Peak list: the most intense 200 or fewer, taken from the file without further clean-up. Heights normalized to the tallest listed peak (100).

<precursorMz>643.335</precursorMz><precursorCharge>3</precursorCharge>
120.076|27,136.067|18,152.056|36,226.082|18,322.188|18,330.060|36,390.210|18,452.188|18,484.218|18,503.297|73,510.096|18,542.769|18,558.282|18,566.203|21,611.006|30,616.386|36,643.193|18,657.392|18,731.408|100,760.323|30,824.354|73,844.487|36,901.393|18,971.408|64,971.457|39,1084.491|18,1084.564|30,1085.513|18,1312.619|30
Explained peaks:
- y3 +TNR, 390.210
- y4 +L, 503.297
- y5 +L, 616.386
- y6 +D, 731.408
- y7 +L, 844.487
- b8, 824.354
- b9 +F, 971.408
- b10 +L, 1084.491
- b12 +LD, 1312.619
Assignment: NPPAGEEEFLLDLLTNR
Certainty: fairly confident
Mods: none
Molecular formula: C85H134N22O29
Backbone bonds with an ion: 7 of 16
Order not shown by the fragments: N1-E8, T15-R17

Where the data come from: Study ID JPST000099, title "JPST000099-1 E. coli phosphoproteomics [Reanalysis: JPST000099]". This one is from Escherichia coli. Conditions of this sample: extract: phosphopeptide enrichment. Proteins were proteolysed with trypsin. For these measurements the instrument was TripleTOF 5600.